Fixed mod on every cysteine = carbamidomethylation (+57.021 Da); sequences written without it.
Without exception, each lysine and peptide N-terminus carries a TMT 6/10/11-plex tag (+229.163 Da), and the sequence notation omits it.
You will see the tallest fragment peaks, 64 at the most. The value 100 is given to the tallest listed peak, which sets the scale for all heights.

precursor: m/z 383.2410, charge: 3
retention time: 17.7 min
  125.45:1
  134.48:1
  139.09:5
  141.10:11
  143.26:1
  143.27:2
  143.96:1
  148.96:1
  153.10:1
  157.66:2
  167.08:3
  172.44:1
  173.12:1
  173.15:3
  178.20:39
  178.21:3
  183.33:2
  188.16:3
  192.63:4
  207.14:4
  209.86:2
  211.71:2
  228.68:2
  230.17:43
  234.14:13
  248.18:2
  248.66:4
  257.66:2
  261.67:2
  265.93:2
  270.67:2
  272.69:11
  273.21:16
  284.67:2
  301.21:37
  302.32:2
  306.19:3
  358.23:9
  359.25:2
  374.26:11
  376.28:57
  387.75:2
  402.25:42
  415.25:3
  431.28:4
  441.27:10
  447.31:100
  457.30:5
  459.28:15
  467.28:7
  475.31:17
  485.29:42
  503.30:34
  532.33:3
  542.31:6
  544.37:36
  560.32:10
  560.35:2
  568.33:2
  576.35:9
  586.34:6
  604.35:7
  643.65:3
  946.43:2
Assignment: ATTTPAK (confidence 99%)
Modifications: only the fixed ones | Elemental formula: C45[13C]8H92N10[15N]2O15 | Precursor error: -0.2 ppm | Share of listed intensity explained: 69% | Bonds covered: 6 of 6 | Source protein: Nucleolin (Ncl, P09405) | Protein positions: 56-62 | Measured neutral mass: 1146.701 Da | Order not fixed by the main ion series: none
Interpreted peaks:
  125.45:1 unknown
  134.48:1 unknown
  139.09:5 unknown
  141.10:11 unknown
  143.26:1 unknown
  143.27:2 unknown
  143.96:1 unknown
  148.96:1 unknown
  153.10:1 unknown
  157.66:2 unknown
  167.08:3 unknown
  172.44:1 unknown
  173.12:1 unknown
  173.15:3 unknown
  178.20:39 unknown
  178.21:3 unknown
  183.33:2 unknown
  188.16:3 unknown
  192.63:4 unknown
  207.14:4 unknown
  209.86:2 unknown
  211.71:2 unknown
  228.68:2 unknown
  230.17:43 cleaved tag
  234.14:13 unknown
  248.18:2 unknown
  248.66:4 unknown
  257.66:2 unknown
  261.67:2 unknown
  265.93:2 unknown
  270.67:2 unknown
  272.69:11 y3++
  273.21:16 a1
  284.67:2 unknown
  301.21:37 b1
  302.32:2 unknown
  306.19:3 unknown
  358.23:9 unknown
  359.25:2 y1-NH3
  374.26:11 a2
  376.28:57 y1
  387.75:2 unknown
  402.25:42 b2
  415.25:3 y6-H2O++
  431.28:4 unknown
  441.27:10 unknown
  447.31:100 y2
  457.30:5 unknown
  459.28:15 unknown
  467.28:7 unknown
  475.31:17 a3
  485.29:42 b3-H2O
  503.30:34 b3
  532.33:3 unknown
  542.31:6 unknown
  544.37:36 y3
  560.32:10 unknown
  560.35:2 unknown
  568.33:2 unknown
  576.35:9 a4
  586.34:6 b4-H2O
  604.35:7 b4
  643.65:3 unknown
  946.43:2 unknown

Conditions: The sample was obtained from Mus musculus. Sample details: run type: fraction series; material: liver; genotype: Hlcs floxed; time: 24 h fasted; tmt mix: eGFP-injected control and iCre-injected Hlcs liver knockout; fraction: 2. enzyme=trypsin. Precursors were fragmented using HCD; instrument: Orbitrap Fusion Lumos.